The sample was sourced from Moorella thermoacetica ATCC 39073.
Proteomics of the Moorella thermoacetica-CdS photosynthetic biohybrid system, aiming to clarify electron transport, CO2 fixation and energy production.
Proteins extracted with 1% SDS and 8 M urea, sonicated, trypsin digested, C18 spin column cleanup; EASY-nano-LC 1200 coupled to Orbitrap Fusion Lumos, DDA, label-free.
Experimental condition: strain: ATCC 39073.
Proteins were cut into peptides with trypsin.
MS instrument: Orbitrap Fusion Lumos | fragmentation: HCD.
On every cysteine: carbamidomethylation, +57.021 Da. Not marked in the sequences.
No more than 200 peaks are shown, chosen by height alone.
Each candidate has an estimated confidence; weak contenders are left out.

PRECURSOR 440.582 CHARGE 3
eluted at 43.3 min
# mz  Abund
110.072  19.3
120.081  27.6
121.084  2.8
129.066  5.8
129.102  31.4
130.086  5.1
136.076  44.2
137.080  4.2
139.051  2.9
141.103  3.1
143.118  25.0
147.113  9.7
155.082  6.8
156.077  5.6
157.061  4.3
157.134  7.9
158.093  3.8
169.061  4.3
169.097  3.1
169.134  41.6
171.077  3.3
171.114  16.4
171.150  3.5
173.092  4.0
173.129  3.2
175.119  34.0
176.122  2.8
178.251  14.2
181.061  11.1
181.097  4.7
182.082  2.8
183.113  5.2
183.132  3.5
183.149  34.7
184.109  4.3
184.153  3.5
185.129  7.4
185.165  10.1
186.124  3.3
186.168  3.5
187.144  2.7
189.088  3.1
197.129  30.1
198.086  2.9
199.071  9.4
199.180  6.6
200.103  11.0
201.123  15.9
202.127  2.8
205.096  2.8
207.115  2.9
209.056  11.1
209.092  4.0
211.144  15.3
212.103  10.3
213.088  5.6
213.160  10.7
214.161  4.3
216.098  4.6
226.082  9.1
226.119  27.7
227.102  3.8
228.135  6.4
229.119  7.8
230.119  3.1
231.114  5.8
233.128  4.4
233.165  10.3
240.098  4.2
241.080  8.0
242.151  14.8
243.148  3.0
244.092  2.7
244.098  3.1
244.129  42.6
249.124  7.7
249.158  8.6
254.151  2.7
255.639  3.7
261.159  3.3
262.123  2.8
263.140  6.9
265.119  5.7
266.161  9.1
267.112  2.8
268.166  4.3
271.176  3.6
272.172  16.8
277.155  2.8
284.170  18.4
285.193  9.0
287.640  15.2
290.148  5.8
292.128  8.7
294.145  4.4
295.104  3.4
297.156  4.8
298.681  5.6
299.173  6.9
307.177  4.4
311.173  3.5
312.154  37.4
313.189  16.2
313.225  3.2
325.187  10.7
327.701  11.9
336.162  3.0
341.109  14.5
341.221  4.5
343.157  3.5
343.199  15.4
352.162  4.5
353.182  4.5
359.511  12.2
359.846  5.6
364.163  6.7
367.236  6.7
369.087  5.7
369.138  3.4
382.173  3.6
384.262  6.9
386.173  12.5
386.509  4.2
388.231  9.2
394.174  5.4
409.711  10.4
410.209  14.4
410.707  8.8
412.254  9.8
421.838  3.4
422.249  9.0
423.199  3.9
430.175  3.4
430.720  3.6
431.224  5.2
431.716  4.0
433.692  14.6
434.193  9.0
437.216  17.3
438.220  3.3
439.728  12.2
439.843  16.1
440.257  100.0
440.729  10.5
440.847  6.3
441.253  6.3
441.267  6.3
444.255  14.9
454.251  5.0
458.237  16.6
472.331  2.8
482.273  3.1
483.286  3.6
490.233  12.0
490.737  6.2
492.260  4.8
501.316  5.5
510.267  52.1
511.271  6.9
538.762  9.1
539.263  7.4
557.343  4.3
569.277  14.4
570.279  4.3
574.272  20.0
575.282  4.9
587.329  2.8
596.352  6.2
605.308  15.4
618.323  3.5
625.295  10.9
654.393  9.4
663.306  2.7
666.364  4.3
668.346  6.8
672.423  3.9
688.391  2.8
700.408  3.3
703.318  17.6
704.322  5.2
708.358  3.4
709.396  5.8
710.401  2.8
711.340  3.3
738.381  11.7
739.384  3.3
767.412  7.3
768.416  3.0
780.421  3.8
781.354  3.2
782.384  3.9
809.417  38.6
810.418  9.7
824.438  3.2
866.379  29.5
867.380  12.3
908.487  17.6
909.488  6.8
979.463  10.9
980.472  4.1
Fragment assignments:
110.072: H immonium
129.102: y1-H2O
130.086: y1-NH3
143.118: a2
147.113: y1
171.114: b2
228.135: b3
255.639: y4++
266.161: y2-H2O
271.176: a4
284.170: y2
299.173: b4
384.262: a5
412.254: b5
492.260: y4-H2O
510.267: y4
511.271: y4 isotope
625.295: y5
738.381: y6
739.384: y6 isotope
809.417: y7
810.418: y7 isotope
908.487: y8
909.488: y8 isotope
Peptide: VAGALVALDPEHK
Confidence in the match: 99%
PTMs: none
Chemical formula: C59H98N16O18
Calculated monoisotopic mass: 1318.7245 Da
Order taken from the database: V1-A2, P10-E11
Likely interfering peptide: ENPLYEHFDR/3 at m/z 440.54, with y1 175.119, b2 244.092, y2 290.148, y3 437.216, y4 574.272, y5 703.318, y6 866.379, y7 979.463